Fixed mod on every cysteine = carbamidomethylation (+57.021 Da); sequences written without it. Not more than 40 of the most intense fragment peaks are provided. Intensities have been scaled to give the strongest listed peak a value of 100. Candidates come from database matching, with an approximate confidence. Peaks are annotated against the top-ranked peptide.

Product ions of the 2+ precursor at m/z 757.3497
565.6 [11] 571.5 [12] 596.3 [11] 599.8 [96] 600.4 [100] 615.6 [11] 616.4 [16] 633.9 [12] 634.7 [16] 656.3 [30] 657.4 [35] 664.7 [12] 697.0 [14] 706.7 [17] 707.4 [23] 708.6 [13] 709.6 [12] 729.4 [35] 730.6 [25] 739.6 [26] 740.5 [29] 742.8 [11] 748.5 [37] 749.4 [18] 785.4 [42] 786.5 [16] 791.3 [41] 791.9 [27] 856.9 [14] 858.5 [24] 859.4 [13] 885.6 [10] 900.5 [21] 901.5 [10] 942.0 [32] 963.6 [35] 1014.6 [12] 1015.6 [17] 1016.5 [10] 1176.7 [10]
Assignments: b6-H2O (596.3) | y10 2+ (599.8) | y5 (656.3) | y11 2+ (657.4) | b7 (729.4) | p-H2O 2+ (748.5) | y6 (785.4) | y6 13C (786.5) | b8 (858.5) | b8 13C (859.4) | y7 (900.5) | y7 13C (901.5) | b11 (1176.7)
Possible peptides:
1) SIDAARDEGFNYR: firm, 99%
Theoretical neutral mass: 1512.6957 Da
Share of listed intensity explained: 40%
Organism: Chlamydomonas reinhardtii
Order not fixed by the main ion series: S1-I2, A4-R6, G9-N11, Y12-R13

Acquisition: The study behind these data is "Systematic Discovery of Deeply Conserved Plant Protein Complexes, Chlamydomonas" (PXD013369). In terms of species, the sample is from Chlamydomonas reinhardtii. Sample details: run type: fraction series; strain: UTEX 2337 (cell wall-less); material: whole cells; extract: nuclear extract (CelLytic PN kit); method: size exclusion fractionation (BioSep-SEC-s4000), Orbitrap Fusion; fraction: 34. Protein cleavage by trypsin. MS2 resolution: low (0.5 m/z tolerance).